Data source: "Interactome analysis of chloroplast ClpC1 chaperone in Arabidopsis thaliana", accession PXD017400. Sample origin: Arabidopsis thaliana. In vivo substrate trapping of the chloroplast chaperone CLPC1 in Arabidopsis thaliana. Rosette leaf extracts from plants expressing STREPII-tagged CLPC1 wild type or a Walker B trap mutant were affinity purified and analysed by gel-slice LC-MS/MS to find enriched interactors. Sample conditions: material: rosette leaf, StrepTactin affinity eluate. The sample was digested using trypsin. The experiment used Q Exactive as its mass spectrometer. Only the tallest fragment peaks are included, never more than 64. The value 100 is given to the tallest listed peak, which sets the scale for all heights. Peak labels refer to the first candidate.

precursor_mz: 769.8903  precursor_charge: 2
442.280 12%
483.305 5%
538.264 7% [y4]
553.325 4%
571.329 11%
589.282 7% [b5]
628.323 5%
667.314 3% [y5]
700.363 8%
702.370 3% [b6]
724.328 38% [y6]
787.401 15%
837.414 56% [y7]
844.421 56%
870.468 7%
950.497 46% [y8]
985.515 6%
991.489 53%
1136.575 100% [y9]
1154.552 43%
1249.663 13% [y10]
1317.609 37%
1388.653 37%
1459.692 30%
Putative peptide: ASMIWIIGEYAER
Assignment confidence: almost certain
Modifications: none | Mass error: +4.0 ppm | Matched intensity: 45% | Bond coverage: 7 of 12 | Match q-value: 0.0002 | Residues whose order the peaks leave open: A1-M3, Y10-R13